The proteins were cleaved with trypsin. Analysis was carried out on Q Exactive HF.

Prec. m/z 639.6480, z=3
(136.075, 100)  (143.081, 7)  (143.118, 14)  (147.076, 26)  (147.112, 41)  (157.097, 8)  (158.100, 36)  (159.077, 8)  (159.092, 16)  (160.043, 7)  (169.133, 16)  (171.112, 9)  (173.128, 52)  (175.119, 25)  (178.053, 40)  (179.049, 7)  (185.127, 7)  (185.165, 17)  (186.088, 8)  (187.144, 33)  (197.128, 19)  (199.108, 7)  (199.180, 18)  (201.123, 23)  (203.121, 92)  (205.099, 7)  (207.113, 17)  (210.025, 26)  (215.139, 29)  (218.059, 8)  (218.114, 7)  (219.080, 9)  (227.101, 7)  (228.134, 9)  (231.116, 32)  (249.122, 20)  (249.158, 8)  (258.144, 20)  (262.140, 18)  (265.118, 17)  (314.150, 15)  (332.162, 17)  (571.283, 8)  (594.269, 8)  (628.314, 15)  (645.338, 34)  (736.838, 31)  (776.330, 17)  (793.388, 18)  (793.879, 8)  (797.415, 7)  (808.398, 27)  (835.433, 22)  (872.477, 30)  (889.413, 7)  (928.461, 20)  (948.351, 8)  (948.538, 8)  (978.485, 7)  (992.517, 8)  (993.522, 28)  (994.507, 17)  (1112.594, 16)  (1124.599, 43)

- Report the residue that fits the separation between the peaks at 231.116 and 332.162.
  The difference is 101.046, which corresponds to threonine (T), residue mass 101.048.

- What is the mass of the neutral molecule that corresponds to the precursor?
  It is 1915.922 Da, since (m/z − 1.00728) × 3 gives that value.

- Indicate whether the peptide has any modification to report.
  Yes, namely carbamidomethylation on C6.

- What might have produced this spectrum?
  MVTLGC[Carbamidomethyl]MPVHETVSIDK
Conf.: 99%

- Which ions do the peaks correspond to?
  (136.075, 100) [none]  (143.081, 7) [none]  (143.118, 14) [none]  (147.076, 26) [none]  (147.112, 41) [y1]  (157.097, 8) [none]  (158.100, 36) [none]  (159.077, 8) [none]  (159.092, 16) [none]  (160.043, 7) [none]  (169.133, 16) [none]  (171.112, 9) [none]  (173.128, 52) [none]  (175.119, 25) [none]  (178.053, 40) [none]  (179.049, 7) [none]  (185.127, 7) [none]  (185.165, 17) [none]  (186.088, 8) [none]  (187.144, 33) [none]  (197.128, 19) [none]  (199.108, 7) [none]  (199.180, 18) [none]  (201.123, 23) [none]  (203.121, 92) [a2]  (205.099, 7) [none]  (207.113, 17) [none]  (210.025, 26) [none]  (215.139, 29) [none]  (218.059, 8) [none]  (218.114, 7) [none]  (219.080, 9) [none]  (227.101, 7) [none]  (228.134, 9) [none]  (231.116, 32) [b2]  (249.122, 20) [none]  (249.158, 8) [none]  (258.144, 20) [none]  (262.140, 18) [y2]  (265.118, 17) [none]  (314.150, 15) [b3-H2O]  (332.162, 17) [b3]  (571.283, 8) [none]  (594.269, 8) [none]  (628.314, 15) [y11²⁺]  (645.338, 34) [y6-NH3]  (736.838, 31) [y13²⁺]  (776.330, 17) [none]  (793.388, 18) [y14²⁺]  (793.879, 8) [none]  (797.415, 7) [none]  (808.398, 27) [none]  (835.433, 22) [none]  (872.477, 30) [none]  (889.413, 7) [none]  (928.461, 20) [y8]  (948.351, 8) [none]  (948.538, 8) [none]  (978.485, 7) [none]  (992.517, 8) [none]  (993.522, 28) [none]  (994.507, 17) [none]  (1112.594, 16) [none]  (1124.599, 43) [y10]

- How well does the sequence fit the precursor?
  Expected m/z 639.6475; deviation +0.8 ppm.

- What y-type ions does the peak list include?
  y1, y2, y8, y10, y11, y13 and y14.

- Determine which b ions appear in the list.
  b2 and b3.